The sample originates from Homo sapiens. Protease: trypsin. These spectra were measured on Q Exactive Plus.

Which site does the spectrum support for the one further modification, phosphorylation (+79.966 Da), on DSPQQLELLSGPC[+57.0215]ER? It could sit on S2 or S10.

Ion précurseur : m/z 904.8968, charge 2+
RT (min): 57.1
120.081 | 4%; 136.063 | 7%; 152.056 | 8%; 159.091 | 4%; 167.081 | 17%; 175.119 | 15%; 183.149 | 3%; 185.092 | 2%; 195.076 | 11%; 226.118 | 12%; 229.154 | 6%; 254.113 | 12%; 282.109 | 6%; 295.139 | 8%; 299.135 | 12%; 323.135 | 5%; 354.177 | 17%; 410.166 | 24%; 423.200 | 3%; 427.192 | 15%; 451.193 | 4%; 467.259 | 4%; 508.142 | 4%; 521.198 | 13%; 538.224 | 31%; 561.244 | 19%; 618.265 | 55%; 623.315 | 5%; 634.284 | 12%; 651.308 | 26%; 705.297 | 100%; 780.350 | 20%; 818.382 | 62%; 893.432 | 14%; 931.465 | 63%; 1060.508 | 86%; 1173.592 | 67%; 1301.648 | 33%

Compatible with y6 at 705.297, y9 at 1060.508 and y10 at 1173.592: S2. Not compatible: S10. The peptide is DS[+79.9663]PQQLELLSGPC[+57.0215]ER; the site is S2.

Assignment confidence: 0.99
Marked peaks:
175.119 → y1
226.118 → internal-PQ
282.109 → b3-H3PO4
354.177 → internal-PQQ
410.166 → b4-H3PO4
467.259 → internal-PQQL
508.142 → b4
538.224 → b5-H3PO4
561.244 → y4
618.265 → y5
651.308 → b6-H3PO4
705.297 → y6
780.350 → b7-H3PO4
818.382 → y7
893.432 → b8-H3PO4
931.465 → y8
1060.508 → y9
1173.592 → y10
1301.648 → y11